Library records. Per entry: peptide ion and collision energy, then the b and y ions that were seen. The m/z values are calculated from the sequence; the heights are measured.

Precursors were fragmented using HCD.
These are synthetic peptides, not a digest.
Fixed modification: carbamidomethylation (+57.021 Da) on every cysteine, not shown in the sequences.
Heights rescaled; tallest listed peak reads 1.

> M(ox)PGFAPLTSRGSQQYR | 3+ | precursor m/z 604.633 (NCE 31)
mz:175.119 int:0.05 y1
mz:245.095 int:0.15 b2
mz:302.117 int:0.04 b3
mz:449.185 int:0.04 b4
mz:491.247 int:0.02 y8++
mz:520.222 int:0.03 b5
mz:541.771 int:0.05 y9++
mz:598.313 int:0.05 y10++
mz:646.839 int:1.00 y11++
mz:682.357 int:0.42 y12++
mz:738.353 int:0.02 y6
mz:755.892 int:0.27 y13++
mz:784.402 int:0.59 y14++
mz:832.929 int:0.36 y15++

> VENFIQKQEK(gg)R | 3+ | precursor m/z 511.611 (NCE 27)
mz:175.119 int:0.01 y1
mz:229.118 int:0.20 b2
mz:343.161 int:0.04 b3
mz:401.730 int:0.04 y5++
mz:417.257 int:0.05 y2
mz:465.759 int:0.06 y6++
mz:490.230 int:0.02 b4
mz:522.301 int:0.15 y7++
mz:546.299 int:0.04 y3
mz:595.836 int:0.20 y8++
mz:652.857 int:1.00 y9++
mz:674.358 int:0.09 y4
mz:717.378 int:0.67 y10++
mz:802.453 int:0.07 y5
mz:930.512 int:0.07 y6
mz:1043.596 int:0.02 y7

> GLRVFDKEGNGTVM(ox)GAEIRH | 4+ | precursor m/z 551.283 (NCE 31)
mz:156.077 int:1.00 y1
mz:213.135 int:0.04 y3++
mz:312.178 int:0.10 y2
mz:313.174 int:0.06 y5++
mz:327.214 int:0.08 b3
mz:341.685 int:0.10 y6++
mz:415.203 int:0.18 y7++
mz:425.262 int:0.22 y3
mz:473.261 int:0.12 b8++
mz:501.772 int:0.08 b9++
mz:507.589 int:0.04 b14+++
mz:554.305 int:0.42 y4
mz:558.793 int:0.04 b10++
mz:573.351 int:0.10 b5
mz:587.304 int:0.08 b11++
mz:600.793 int:0.02 y11++
mz:625.342 int:0.16 y5
mz:637.828 int:0.20 b12++
mz:682.363 int:0.56 y6
mz:683.018 int:0.06 b19+++
mz:687.362 int:0.28 b13++
mz:688.378 int:0.28 b6
mz:757.873 int:0.04 y14++
mz:789.391 int:0.16 b15++
mz:816.473 int:0.06 b7
mz:829.398 int:0.12 y7
mz:889.431 int:0.04 b17++

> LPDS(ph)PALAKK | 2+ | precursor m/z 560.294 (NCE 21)
mz:147.113 int:0.12 y1
mz:211.144 int:0.05 b2
mz:275.208 int:0.07 y2
mz:326.171 int:0.13 b3
mz:346.245 int:0.07 y3
mz:455.226 int:0.28 y8++
mz:459.329 int:0.03 y4
mz:493.169 int:0.16 b4
mz:503.752 int:1.00 y9++
mz:627.419 int:0.30 y6
mz:661.259 int:0.03 b6
mz:774.343 int:0.07 b7
mz:794.417 int:0.16 y7
mz:845.380 int:0.07 b8
mz:909.444 int:0.10 y8
mz:973.475 int:0.16 b9
mz:1006.497 int:0.07 y9

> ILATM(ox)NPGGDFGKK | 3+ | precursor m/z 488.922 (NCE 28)
mz:147.113 int:0.06 y1
mz:227.175 int:0.33 b2
mz:298.213 int:0.05 b3
mz:326.177 int:0.02 y6++
mz:354.687 int:0.03 y7++
mz:399.260 int:0.07 b4
mz:403.214 int:0.02 y8++
mz:460.235 int:0.43 y9++
mz:533.753 int:0.22 y10++
mz:546.296 int:0.25 b5
mz:584.277 int:0.05 y11++
mz:619.795 int:0.17 y12++
mz:651.346 int:0.02 y6
mz:676.337 int:0.16 y13++
mz:708.367 int:0.13 y7
mz:805.420 int:0.09 y8
mz:919.463 int:1.00 y9
mz:1066.499 int:0.03 y10

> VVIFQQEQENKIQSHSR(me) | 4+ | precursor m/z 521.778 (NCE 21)
mz:199.144 int:0.13 b2
mz:312.228 int:0.02 b3
mz:499.918 int:0.01 y12+++
mz:500.258 int:0.02 y4
mz:542.605 int:0.07 y13+++
mz:591.627 int:0.29 y14+++
mz:620.823 int:0.02 y10++
mz:629.322 int:1.00 y15+++
mz:662.345 int:0.09 y16+++
mz:685.345 int:0.02 y11++
mz:749.374 int:0.04 y12++
mz:813.403 int:0.04 y13++
mz:886.937 int:0.02 y14++

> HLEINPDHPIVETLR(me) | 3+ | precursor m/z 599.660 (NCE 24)
mz:189.135 int:0.08 y1
mz:251.150 int:0.57 b2
mz:380.193 int:0.10 b3
mz:403.266 int:0.03 y3
mz:421.261 int:0.69 y7++
mz:478.733 int:0.82 b8++
mz:489.790 int:0.30 y8++
mz:493.277 int:0.11 b4
mz:527.259 int:0.03 b9++
mz:532.309 int:0.09 y4
mz:547.304 int:0.03 y9++
mz:583.801 int:0.16 b10++
mz:595.830 int:0.24 y10++
mz:607.320 int:0.17 b5
mz:631.377 int:0.30 y5
mz:652.852 int:0.13 y11++
mz:697.857 int:0.03 b12++
mz:709.394 int:0.24 y12++
mz:744.461 int:0.12 y6
mz:773.915 int:0.94 y13++
mz:804.923 int:0.03 b14++
mz:819.400 int:0.49 b7
mz:830.457 int:0.49 y14++
mz:841.514 int:1.00 y7
mz:956.458 int:0.26 b8
mz:978.573 int:0.03 y8

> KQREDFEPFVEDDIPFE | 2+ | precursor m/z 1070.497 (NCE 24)
mz:295.129 int:0.05 y2
mz:392.182 int:1.00 y3
mz:505.266 int:0.12 y4
mz:620.293 int:0.01 y5
mz:638.820 int:0.01 b10++
mz:657.331 int:0.07 b5
mz:760.854 int:0.03 b12++
mz:804.400 int:0.03 b6
mz:818.368 int:0.26 b13++
mz:864.362 int:0.03 y7
mz:874.910 int:0.56 b14++
mz:923.436 int:0.08 b15++
mz:933.442 int:0.19 b7
mz:996.971 int:0.14 b16++
mz:1006.450 int:0.02 y16++
mz:1030.495 int:0.01 b8
mz:1177.564 int:0.02 b9
mz:1207.552 int:0.06 y10
mz:1276.632 int:0.04 b10
mz:1405.675 int:0.01 b11

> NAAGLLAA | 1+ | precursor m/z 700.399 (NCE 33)
mz:186.087 int:0.35 b2
mz:257.124 int:0.28 b3
mz:274.176 int:0.06 y3
mz:314.146 int:1.00 b4
mz:427.230 int:0.56 b5
mz:540.314 int:0.23 b6
mz:611.351 int:0.09 b7